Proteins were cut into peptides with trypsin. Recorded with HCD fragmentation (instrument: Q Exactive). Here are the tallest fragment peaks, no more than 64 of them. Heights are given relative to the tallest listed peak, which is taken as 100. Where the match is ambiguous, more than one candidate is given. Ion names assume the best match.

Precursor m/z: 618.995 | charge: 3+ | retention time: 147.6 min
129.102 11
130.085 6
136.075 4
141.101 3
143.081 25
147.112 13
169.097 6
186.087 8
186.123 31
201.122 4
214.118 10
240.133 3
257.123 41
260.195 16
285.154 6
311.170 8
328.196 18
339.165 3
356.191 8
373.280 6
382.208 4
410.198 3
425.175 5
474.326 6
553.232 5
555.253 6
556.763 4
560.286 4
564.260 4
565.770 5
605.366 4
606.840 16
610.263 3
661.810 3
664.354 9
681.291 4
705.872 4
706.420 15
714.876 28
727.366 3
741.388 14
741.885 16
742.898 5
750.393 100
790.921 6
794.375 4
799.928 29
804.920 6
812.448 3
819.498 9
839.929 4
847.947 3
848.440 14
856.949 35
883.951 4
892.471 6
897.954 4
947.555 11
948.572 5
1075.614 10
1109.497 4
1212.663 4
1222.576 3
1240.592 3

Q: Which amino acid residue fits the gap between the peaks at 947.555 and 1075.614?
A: Measured gap 128.059 versus residue mass 128.059: a match to glutamine (Q).

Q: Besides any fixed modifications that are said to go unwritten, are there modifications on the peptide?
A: The answer is no.

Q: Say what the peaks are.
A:
m/z 147.112: y1
m/z 260.195: y2
m/z 373.280: y3
m/z 474.326: y4
m/z 605.366: y5
m/z 706.420: y6
m/z 819.498: y7
m/z 947.555: y8
m/z 1075.614: y9
m/z 1212.663: y10
m/z 606.840: y10(2+)
m/z 664.354: y11(2+)
m/z 714.876: y12(2+)
m/z 750.393: y13(2+)
m/z 799.928: y14(2+)
m/z 856.949: y15(2+)
m/z 892.471: y16(2+)
m/z 143.081: b2
m/z 257.123: b3
m/z 356.191: b4
m/z 129.102: y1-H2O
m/z 130.085: y1-NH3
m/z 705.872: y12-H2O(2+)
m/z 741.388: y13-H2O(2+)
m/z 741.885: y13-NH3(2+)
m/z 790.921: y14-H2O(2+)
m/z 847.947: y15-H2O(2+)
m/z 848.440: y15-NH3(2+)
m/z 883.951: y16-NH3(2+)
m/z 339.165: b4-NH3
m/z 410.198: b5-NH3
m/z 328.196: a4
m/z 186.087: int. AN
m/z 186.123: int. NV-CO
m/z 214.118: int. NV
m/z 285.154: int. ANV
m/z 425.175: int. ATDH

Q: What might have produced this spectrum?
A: AANVATDHQQLTMTILK - 99%